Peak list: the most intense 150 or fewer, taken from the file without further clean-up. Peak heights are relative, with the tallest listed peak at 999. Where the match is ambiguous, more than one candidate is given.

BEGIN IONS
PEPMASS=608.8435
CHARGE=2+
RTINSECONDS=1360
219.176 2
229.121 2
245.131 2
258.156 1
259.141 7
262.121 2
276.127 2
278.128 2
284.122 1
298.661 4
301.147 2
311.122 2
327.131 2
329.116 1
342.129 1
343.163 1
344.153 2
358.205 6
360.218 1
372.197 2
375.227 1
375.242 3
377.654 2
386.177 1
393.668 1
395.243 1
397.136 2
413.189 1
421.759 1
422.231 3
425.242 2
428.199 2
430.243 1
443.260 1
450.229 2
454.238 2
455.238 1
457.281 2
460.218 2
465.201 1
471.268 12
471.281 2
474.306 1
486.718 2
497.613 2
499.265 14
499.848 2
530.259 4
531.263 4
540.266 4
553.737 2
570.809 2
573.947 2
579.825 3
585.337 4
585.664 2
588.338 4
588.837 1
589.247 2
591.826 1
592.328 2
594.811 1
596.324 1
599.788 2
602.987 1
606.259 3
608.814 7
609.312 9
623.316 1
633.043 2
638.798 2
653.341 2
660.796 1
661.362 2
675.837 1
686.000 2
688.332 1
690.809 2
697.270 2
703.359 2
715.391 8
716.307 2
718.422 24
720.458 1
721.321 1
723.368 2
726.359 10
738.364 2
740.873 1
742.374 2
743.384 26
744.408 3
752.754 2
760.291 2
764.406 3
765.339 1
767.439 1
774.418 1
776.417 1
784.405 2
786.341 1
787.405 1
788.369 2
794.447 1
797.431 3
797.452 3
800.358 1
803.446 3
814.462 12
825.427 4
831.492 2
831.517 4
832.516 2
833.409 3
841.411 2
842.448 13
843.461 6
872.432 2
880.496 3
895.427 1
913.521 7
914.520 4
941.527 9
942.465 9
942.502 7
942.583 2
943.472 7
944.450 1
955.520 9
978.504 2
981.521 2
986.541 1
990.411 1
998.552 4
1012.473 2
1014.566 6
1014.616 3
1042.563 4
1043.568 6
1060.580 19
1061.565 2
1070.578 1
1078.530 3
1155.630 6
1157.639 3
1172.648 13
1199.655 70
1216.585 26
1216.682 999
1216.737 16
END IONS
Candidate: RGD[Carbamidomethyl]LPFVVTR
Posterior probability: 35%
What each peak is:
y(3)+ 375.242
y(4)+ 474.306
y(6)+ 718.422
y(7)+ 831.517
y(9)+ 1060.580
b(3)+ 386.177
b(4)+ 499.265
b(5)+ 596.324
b(5)++ 298.661
b(6)+ 743.384
b(6)++ 372.197
b(7)+ 842.448
b(8)+ 941.527
b(8)++ 471.268
b(9)+ 1042.563
y(2)-H2O+ 258.156
y(2)-NH3+ 259.141
y(3)-NH3+ 358.205
y(4)-NH3+ 457.281
y(8)-NH3+ 986.541
y(9)-NH3+ 1043.568
b(6)-NH3+ 726.359
b(7)-NH3+ 825.427
a(6)+ 715.391
a(7)+ 814.462
a(8)+ 913.521
parent+ 1216.682
y(7)+ isotope 832.516
a(8)+ isotope 914.520

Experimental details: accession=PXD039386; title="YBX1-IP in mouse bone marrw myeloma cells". Sample species: Mus musculus. Experimental condition: material: bone marrow myeloma cells; treatment: immunoprecipitation with anti-YBX1 antibody; extract: YBX1 immunoprecipitate, in-gel trypsin digest. Cleavage enzyme: trypsin. The measurements used Q Exactive HF as the mass spectrometer and CID for fragmentation.